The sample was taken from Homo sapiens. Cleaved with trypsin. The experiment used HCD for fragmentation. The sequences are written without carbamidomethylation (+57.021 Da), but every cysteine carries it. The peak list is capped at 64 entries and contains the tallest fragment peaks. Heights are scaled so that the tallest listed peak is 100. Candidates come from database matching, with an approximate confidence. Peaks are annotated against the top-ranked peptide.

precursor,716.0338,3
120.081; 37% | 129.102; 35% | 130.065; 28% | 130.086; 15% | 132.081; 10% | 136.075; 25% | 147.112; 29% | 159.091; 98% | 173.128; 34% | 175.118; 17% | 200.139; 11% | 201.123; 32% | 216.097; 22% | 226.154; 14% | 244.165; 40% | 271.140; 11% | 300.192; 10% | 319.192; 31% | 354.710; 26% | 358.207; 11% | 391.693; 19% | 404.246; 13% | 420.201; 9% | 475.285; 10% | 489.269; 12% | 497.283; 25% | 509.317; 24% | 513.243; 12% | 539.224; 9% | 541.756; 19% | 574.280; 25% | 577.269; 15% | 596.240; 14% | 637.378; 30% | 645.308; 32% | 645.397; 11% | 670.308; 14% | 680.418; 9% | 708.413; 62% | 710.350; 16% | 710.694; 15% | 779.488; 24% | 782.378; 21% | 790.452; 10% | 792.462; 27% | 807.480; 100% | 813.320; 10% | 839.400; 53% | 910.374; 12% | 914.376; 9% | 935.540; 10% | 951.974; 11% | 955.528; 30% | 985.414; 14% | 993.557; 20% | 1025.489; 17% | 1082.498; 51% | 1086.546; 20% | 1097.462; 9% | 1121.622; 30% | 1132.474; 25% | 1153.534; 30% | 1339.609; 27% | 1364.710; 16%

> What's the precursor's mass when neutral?
2145.080 Da, from (m/z − 1.00728) × 3.

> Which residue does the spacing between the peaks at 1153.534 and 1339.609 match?
The step is 186.075; tryptophan (W) has residue mass 186.079 and matches it.

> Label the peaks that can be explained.
129.102 -> y1-H2O, 130.086 -> y1-NH3, 147.112 -> y1, 159.091 -> Imm-W, 226.154 -> y2-H2O, 244.165 -> y2, 319.192 -> b5++, 354.710 -> b6++, 358.207 -> y3, 391.693 -> y7++, 404.246 -> b7++, 420.201 -> y8++, 497.283 -> b8++, 509.317 -> b4, 513.243 -> y9++, 541.756 -> y10++, 574.280 -> y5, 577.269 -> y11++, 637.378 -> b5, 645.308 -> y6, 670.308 -> y12++, 680.418 -> a6, 708.413 -> b6, 710.350 -> precursor-NH3+++, 779.488 -> a7, 782.378 -> y7, 790.452 -> b7-NH3, 807.480 -> b7, 839.400 -> y8, 951.974 -> b17++, 993.557 -> b8, 1025.489 -> y9, 1082.498 -> y10, 1121.622 -> b10, 1153.534 -> y11, 1339.609 -> y12, 1364.710 -> b12

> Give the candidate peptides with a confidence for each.
[+43.0058]-RIPVQAVWAGWGHASENPK, high, 99%

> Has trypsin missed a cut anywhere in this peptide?
1 missed: after R1.